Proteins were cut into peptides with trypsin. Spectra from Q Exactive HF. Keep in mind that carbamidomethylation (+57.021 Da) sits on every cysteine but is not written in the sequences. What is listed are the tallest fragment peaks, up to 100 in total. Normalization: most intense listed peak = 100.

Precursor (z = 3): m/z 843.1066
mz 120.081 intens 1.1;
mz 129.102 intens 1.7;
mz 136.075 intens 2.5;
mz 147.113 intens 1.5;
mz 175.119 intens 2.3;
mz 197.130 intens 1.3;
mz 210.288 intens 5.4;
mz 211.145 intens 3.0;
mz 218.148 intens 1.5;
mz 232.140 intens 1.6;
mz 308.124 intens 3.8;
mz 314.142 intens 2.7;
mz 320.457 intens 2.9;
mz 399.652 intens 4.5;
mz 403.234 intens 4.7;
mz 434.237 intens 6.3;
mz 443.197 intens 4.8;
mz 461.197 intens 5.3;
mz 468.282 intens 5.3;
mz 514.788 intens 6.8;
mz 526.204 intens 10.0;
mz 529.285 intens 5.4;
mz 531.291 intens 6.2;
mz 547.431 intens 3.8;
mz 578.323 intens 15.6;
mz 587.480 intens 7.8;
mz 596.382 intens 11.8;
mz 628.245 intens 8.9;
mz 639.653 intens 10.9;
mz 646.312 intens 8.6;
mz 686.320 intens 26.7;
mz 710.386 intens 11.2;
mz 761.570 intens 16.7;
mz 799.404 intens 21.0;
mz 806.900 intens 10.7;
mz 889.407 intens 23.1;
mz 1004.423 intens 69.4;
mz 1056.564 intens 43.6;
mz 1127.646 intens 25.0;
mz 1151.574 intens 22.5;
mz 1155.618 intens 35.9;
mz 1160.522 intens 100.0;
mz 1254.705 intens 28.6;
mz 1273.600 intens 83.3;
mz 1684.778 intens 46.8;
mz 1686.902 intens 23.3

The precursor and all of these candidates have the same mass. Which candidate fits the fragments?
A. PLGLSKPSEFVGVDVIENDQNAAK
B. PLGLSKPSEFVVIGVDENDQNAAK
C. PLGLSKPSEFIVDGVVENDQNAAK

PLGLSKPSEFVVIGVDENDQNAAK, choice B. Matched b and y fragment ions: 11 for A, 15 for B and 10 for C.

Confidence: confident, 99%
Peak assignments: 120.081 immonium F | 129.102 y1-H2O | 147.113 y1 | 211.145 b2 | 218.148 y2 | 403.234 y4 | 468.282 b5 | 531.291 y5 | 578.323 b11^2 | 596.382 b6 | 646.312 y6 | 889.407 y8 | 1004.423 y9 | 1056.564 b10 | 1160.522 y11 | 1254.705 b12 | 1273.600 y12